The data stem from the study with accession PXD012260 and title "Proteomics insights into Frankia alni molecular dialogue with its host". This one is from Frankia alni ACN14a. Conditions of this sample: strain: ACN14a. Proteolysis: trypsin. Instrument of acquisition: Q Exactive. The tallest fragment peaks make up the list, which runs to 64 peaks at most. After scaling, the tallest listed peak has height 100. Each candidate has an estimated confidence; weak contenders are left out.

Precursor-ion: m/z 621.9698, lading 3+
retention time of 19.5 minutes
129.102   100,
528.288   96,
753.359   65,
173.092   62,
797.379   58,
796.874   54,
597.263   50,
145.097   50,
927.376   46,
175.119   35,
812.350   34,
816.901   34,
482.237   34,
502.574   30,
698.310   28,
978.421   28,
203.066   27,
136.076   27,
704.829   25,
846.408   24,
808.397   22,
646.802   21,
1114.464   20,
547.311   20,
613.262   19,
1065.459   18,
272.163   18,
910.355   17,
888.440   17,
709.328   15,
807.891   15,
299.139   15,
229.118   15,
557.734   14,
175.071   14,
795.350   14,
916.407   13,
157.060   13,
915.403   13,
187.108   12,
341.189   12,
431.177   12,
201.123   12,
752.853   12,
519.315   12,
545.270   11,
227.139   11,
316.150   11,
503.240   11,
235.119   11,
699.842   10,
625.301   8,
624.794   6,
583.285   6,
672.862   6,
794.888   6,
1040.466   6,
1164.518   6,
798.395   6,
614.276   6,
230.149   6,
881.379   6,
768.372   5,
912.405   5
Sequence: TAVSPGADRPDGPDPAGQR
Confidence: high
Alternative assignments: none
Mods: none; Chemical formula: C76H122N26O29; Calculated monoisotopic mass: 1862.8871 Da; Precursor error: +0.3 ppm; Explained intensity: 36%; Bond coverage: 8 of 18; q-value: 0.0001; Source protein: Pyridoxine/pyridoxamine 5'-phosphate oxidase (pdxH, Q0RUF3); Position in protein: 14-32; Organism: Frankia alni; Neutral mass: 1862.888 Da
Peak identities:
- 175.119: y1
- 528.288: y5
- 583.285: y11++
- 704.829: y14++
- 753.359: y15++
- 796.874: y16++
- 846.408: y17++
- 173.092: b2
- 272.163: b3
- 752.853: b16++
- 625.301: y6-H2O
- 145.097: a2
- 797.379: y16++ isotope